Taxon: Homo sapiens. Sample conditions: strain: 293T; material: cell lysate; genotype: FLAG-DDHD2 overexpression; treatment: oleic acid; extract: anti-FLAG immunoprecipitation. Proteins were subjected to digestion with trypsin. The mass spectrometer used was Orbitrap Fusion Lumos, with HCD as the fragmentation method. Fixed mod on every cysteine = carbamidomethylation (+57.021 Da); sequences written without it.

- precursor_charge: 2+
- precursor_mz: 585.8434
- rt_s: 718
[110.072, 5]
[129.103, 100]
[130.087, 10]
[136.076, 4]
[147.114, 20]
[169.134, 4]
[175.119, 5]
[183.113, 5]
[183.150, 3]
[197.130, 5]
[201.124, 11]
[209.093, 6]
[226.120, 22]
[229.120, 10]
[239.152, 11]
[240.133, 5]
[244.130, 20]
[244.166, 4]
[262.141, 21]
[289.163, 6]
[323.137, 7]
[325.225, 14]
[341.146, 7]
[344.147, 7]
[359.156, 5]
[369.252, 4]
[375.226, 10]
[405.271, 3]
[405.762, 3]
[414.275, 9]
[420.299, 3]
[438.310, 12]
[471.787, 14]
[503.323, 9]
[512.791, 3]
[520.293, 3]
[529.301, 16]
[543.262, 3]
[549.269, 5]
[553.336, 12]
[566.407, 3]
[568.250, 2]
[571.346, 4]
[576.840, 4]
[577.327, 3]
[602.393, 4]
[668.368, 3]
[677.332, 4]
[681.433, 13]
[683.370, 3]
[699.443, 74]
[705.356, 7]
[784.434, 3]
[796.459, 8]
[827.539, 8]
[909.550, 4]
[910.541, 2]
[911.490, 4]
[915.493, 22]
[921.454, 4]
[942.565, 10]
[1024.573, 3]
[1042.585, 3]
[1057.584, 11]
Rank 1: IDDKPVKIDK
Confidence: near certain
Chemical formula: C52H91N13O17
Monoisotopic mass: 1169.6656 Da
Precursor error: +5.7 ppm
Cleavages seen: 9 of 9
Measured neutral mass: 1169.672 Da
Order not fixed by the main ion series: none
Fragment assignments: 129.103 y1-H2O | 130.087 y1-NH3 | 147.114 y1 | 169.134 internal PV-CO | 197.130 internal PV | 201.124 a2 | 229.120 b2 | 244.130 y2-H2O | 262.141 y2 | 325.225 internal KPV | 344.147 b3 | 359.156 internal DDK | 375.226 y3 | 405.271 y7-H2O²⁺ | 405.762 y7-NH3²⁺ | 414.275 y7²⁺ | 438.310 internal PVKI | 471.787 y8²⁺ | 503.323 y4 | 512.791 b9²⁺ | 520.293 y9-H2O²⁺ | 529.301 y9²⁺ | 553.336 internal PVKID | 576.840 precursor-H2O²⁺ | 577.327 precursor-NH3²⁺ | 602.393 y5 | 668.368 b6 | 681.433 y6-H2O | 699.443 y6 | 796.459 b7 | 827.539 y7 | 909.550 b8 | 942.565 y8 | 1024.573 b9